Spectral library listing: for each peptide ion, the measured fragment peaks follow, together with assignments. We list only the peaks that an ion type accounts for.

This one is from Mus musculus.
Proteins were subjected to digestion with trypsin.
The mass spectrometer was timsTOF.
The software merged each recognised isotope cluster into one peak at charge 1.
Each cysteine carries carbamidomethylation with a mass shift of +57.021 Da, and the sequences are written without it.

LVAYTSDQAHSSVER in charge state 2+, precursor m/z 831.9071
-----
picco 136.076: 216 immonium Y
picco 175.119: 265 y1+
picco 185.165: 732 a2+
picco 207.113: 230 int. AY-CO
picco 209.104: 291 int. AH
picco 213.160: 698 b2+
picco 235.108: 139 int. AY
picco 284.197: 630 b3+
picco 490.262: 138 y4+
picco 577.295: 360 y5+
picco 714.353: 432 y6+
picco 785.391: 239 y7+
picco 913.450: 262 y8+
picco 1028.478: 215 y9+
picco 1115.508: 656 y10+
picco 1216.557: 1000 y11+
picco 1379.620: 460 y12+
picco 1450.657: 858 y13+
-----
Match confidence: 99%